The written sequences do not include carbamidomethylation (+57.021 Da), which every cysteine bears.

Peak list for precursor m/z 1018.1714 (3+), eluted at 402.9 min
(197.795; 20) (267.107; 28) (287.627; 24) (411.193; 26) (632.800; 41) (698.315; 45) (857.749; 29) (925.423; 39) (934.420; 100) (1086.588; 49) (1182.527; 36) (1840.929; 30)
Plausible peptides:
* HEQEIERDLNMIETEVTGAANAAVNVAK (60%)
Neutral mass: 3051.492 Da
Annotation:
| m/z | ion |
|---|---|
| 1086.588 | y12 |
| 267.107 | b2 |
| 632.800 | b10²⁺ |
| 698.315 | b11²⁺ |
| 934.420 | b15²⁺ |
| 925.423 | b15-H2O²⁺ |
| 1182.527 | b21-NH3²⁺ |

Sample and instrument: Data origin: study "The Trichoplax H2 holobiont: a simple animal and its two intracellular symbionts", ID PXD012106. Sample origin: Trichoplax sp. H2. Recorded for this sample: material: whole animals. Enzyme used for proteolysis: trypsin. Fragmentation was carried out by HCD, with Q Exactive as the instrument.